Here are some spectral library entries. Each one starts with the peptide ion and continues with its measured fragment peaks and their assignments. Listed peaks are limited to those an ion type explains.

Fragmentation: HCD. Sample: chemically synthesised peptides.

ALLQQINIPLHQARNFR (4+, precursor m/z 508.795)
> (120.08;4) (immonium F)
> (157.13;24) (a2)
> (175.12;3) (y1)
> (185.13;13) (b2)
> (200.14;3) (internal IN-CO)
> (214.15;3) (internal LQ-CO)
> (228.13;5) (internal IN)
> (242.15;11) (internal LQ)
> (257.12;3) (internal QQ)
> (370.21;5) (internal LQQ)
> (380.21;6) (y9^3)
> (456.23;4) (y7-NH3^2)
> (464.75;8) (y7^2)
> (521.29;7) (y8^2)
> (554.33;3) (b5)
> (561.30;8) (y9-NH3^2)
> (569.81;100) (y9^2)
> (626.36;9) (y10^2)
> (674.86;3) (y11-NH3^2)
> (683.38;32) (y11^2)
> (739.92;19) (y12^2)
> (795.44;6) (y13-NH3^2)
> (803.95;18) (y13^2)
> (859.47;4) (y14-NH3^2)
Chance of being right: 99%

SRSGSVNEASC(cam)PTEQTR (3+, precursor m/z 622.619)
> (102.05;5) (immonium E)
> (133.04;12) (immonium C(cam))
> (175.12;4) (y1)
> (226.08;3) (internal NE-H2O)
> (244.09;7) (internal NE)
> (248.07;4) (internal SC(cam))
> (276.17;4) (y2)
> (344.67;4) (b7^2)
> (366.19;16) (y6^2)
> (400.19;3) (b8-H2O^2)
> (400.68;5) (b8-NH3^2)
> (404.23;7) (y3)
> (409.19;15) (b8^2)
> (437.20;4) (y7-H2O^2)
> (444.71;4) (b9^2)
> (446.20;6) (y7^2)
> (475.23;6) (b5)
> (479.23;3) (b10-H2O^2)
> (533.27;6) (y4)
> (546.30;6) (a6)
> (574.30;16) (b6)
> (634.31;13) (y5)
> (688.34;24) (b7)
> (713.36;7) (y6-H2O)
> (731.37;100) (y6)
> (789.38;7) (a8)
> (817.38;27) (b8)
> (860.42;3) (a9)
> (888.42;11) (b9)
> (891.40;18) (y7)
> (947.45;5) (a10)
> (957.44;11) (b10-H2O)
> (975.45;10) (b10)
> (978.43;32) (y8)
> (1049.47;6) (y9)
> (1107.49;4) (a11)
> (1135.48;4) (b11)
Chance of being right: 99%